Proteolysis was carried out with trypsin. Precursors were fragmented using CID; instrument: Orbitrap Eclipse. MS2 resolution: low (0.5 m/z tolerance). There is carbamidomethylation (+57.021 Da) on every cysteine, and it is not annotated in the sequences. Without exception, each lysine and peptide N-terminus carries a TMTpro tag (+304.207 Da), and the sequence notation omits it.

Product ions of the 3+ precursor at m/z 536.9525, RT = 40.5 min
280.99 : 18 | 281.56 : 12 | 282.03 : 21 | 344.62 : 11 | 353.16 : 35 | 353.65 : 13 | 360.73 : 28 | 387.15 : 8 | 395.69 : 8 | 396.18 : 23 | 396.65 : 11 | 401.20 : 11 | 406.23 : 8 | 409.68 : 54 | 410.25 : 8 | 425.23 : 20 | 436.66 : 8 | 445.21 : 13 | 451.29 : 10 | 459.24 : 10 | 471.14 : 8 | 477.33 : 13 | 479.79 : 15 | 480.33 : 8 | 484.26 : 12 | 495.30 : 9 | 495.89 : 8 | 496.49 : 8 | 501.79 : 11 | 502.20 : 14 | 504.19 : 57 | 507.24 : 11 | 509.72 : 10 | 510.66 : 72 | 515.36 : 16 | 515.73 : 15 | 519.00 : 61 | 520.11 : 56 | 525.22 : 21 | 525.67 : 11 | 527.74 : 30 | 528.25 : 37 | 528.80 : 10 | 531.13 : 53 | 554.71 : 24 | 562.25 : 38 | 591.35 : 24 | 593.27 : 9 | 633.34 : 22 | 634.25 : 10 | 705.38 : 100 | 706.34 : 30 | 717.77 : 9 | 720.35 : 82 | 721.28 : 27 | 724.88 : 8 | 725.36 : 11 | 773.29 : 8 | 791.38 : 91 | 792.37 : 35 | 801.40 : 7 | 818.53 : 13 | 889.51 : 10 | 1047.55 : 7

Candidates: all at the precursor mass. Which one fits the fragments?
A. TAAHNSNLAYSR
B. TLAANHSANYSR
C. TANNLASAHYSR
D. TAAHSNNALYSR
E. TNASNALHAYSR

C, which is TANNLASAHYSR. b and y ion matches: 7 for A, 6 for B, 18 for C, 7 for D and 11 for E.

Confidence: firm, 99%
Assignments: 425.23: y3 | 562.25: y4 | 633.34: y5 | 720.35: y6 | 360.73: y6++ | 791.38: y7 | 396.18: y7++ | 509.72: y9++ | 406.23: b1 | 477.33: b2 | 591.35: b3 | 705.38: b4 | 818.53: b5 | 889.51: b6 | 445.21: b6++ | 1047.55: b8 | 773.29: y7-H2O | 801.40: b5-NH3 | 479.79: b7-H2O++ | 515.36: b8-H2O++ | 593.27: y11-H2O++ or b9++ | 531.13: parent-H2O+++ | 634.25: y5 isotope | 706.34: b4 isotope | 721.28: y6 isotope | 792.37: y7 isotope